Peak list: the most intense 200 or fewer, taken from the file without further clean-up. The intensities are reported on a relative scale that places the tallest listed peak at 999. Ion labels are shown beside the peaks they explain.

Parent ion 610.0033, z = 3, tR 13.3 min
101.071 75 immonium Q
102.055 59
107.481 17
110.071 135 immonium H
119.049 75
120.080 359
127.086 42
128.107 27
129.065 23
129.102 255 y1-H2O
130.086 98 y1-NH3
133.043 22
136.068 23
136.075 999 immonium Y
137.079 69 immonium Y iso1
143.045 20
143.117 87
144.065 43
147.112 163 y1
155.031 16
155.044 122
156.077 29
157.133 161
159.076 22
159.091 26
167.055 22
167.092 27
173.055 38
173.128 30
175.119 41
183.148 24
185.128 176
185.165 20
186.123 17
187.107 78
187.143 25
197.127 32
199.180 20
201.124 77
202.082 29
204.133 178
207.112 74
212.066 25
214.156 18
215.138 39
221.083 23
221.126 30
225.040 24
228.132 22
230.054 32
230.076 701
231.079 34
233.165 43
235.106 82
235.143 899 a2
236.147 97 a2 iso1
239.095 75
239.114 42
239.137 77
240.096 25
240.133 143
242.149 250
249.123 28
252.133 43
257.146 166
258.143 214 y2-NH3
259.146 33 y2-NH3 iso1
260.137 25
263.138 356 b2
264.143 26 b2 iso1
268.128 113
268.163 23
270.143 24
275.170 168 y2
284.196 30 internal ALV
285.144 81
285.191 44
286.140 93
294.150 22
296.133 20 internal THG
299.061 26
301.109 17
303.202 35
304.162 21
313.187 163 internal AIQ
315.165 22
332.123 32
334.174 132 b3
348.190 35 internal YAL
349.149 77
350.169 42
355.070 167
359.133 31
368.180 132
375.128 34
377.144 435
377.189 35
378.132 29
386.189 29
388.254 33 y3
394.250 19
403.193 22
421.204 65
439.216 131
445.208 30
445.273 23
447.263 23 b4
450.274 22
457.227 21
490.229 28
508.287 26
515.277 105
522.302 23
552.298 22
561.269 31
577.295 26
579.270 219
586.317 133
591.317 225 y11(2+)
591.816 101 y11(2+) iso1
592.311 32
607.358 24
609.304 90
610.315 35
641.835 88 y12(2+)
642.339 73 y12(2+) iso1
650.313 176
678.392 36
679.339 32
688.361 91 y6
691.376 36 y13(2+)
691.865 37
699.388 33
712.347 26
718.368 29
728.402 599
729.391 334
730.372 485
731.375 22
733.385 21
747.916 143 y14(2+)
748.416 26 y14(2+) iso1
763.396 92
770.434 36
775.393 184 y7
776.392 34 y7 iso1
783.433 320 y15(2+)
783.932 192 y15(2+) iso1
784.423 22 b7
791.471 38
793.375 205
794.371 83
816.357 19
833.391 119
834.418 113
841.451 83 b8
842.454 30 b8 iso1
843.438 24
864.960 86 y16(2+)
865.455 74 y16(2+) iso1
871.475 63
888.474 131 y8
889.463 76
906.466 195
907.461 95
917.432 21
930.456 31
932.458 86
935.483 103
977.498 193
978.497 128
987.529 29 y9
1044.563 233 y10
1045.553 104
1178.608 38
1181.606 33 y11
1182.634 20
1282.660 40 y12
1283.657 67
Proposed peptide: VYALVTHGVLSGD(cam)AIQK, probability 70% or other, probability 30%

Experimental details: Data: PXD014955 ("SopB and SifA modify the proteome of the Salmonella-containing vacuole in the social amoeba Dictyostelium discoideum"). Organisms in this study: Dictyostelium discoideum and Salmonella enterica subsp. enterica serovar Typhimurium str. 14028S. Sample conditions: fraction: gel slice 7. For digestion, trypsin was used. How were the spectra acquired? On Q Exactive, using HCD.